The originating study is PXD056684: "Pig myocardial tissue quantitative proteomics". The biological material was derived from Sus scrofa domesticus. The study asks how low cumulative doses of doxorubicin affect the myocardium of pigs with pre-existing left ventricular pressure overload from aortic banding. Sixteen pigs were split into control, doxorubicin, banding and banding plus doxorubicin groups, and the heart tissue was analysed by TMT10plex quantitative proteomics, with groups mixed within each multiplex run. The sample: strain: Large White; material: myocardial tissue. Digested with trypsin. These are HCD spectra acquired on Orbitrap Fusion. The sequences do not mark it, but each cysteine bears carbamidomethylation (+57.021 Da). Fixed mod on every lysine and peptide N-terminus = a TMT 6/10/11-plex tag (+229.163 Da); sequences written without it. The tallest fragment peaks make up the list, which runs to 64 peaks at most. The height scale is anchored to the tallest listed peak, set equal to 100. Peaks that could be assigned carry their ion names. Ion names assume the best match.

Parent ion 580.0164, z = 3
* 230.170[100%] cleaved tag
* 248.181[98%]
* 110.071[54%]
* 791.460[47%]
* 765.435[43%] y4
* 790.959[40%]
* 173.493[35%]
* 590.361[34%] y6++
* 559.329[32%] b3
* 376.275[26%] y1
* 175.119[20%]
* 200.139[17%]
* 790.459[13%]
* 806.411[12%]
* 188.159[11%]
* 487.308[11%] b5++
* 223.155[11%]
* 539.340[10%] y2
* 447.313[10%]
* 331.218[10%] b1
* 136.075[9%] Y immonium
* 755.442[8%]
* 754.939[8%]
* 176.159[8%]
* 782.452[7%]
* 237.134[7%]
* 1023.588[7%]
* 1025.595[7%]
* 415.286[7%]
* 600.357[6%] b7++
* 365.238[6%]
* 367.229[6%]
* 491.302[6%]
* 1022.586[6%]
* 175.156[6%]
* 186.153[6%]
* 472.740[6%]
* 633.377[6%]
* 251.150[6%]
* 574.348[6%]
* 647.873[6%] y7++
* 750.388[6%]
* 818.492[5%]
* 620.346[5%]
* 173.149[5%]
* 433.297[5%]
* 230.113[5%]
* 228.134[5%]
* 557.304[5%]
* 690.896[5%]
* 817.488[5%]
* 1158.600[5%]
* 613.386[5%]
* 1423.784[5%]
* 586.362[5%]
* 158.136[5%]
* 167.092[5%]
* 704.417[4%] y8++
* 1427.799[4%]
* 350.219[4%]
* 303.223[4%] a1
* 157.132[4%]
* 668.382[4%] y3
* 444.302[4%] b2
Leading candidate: TIDGKPEYK (0.99)
PTMs: only the fixed ones
Molecular formula: C71[13C]12H135N14[15N]3O22
Monoisotopic mass: 1737.0281 Da
Intensity explained: 34%
Observed mass: 1737.027 Da
Residues whose order the peaks leave open: G4-K5